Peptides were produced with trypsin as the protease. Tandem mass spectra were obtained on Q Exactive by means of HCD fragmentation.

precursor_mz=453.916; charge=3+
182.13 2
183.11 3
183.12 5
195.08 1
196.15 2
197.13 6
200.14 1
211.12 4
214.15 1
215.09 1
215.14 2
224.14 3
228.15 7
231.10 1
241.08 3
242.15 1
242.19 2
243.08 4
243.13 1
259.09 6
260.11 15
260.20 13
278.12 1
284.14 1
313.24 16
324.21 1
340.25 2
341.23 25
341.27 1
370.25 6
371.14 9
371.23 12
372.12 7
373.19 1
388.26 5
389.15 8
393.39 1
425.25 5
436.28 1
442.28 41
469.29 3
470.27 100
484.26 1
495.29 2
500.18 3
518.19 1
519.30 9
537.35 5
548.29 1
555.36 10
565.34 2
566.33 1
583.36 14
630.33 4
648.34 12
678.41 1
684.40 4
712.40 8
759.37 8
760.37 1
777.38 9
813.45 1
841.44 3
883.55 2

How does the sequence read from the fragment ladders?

With m/z 453.916 and charge 3+, the precursor has a neutral mass of 1358.726 Da.

Here is the y series, read from the C-terminus and starting from water plus a proton (19.018):
y2 260.20: +241.18 = a mass that would fit K + L/I
y3 388.26: +128.06 = Q
y4 519.30: +131.04 = M
y5 648.34: +129.04 = E
y6 777.38: +129.04 = E
Whole peptide (MH+) minus the last y ion: 582.35 = an unassigned stretch

The b series goes from the N-terminus, and its starting value is a proton (1.007):
b2 228.15: +227.14 = a mass that would fit A + R, or L/I + N, or Q + V
b3 341.23: +113.08 = L/I
b4 470.27: +129.04 = E
b5 583.36: +113.09 = L/I
b6 712.40: +129.04 = E
b7 841.44: +129.04 = E

The steps fix [227.14]LELEEMQ[241.18], where a mass stands for residues that they leave open. L = Leu or Ile.

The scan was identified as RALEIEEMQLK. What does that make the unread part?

- RA: calculated 227.138, observed 227.14
- LK: calculated 241.179, observed 241.18
The peptide's calculated mass is 1358.723 Da.

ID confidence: secure
What each peak is: {"b(4)": 470.27, "a(4)": 442.28, "b(3)": 341.23, "a(3)": 313.24, "int MQ": 260.11, "b(5)": 583.36, "y(2)": 260.20, "y(3)-NH3": 371.23, "y(5)": 648.34, "a(5)": 555.36, "y(4)": 519.30, "int EMQ-H2O": 371.14, "y(6)": 777.38, "int EMQ": 389.15, "b(6)": 712.40, "y(6)-H2O": 759.37, "b(2)": 228.15, "y(3)-H2O": 370.25, "int EE": 259.09, "y(3)": 388.26, "y(5)-H2O": 630.33, "a(6)": 684.40, "b(2)-NH3": 211.12, "int EE-H2O": 241.08, "b(7)": 841.44, "y(2)-H2O": 242.19, "int LE-CO": 215.14, "int EEMQ": 518.19, "int LE": 243.13, "b(3)-NH3": 324.21, "int QL": 242.15, "int QL-CO": 214.15, "a(7)": 813.45, "int MQL": 373.19, "b(5)-NH3": 566.33, "int EE-CO": 231.10}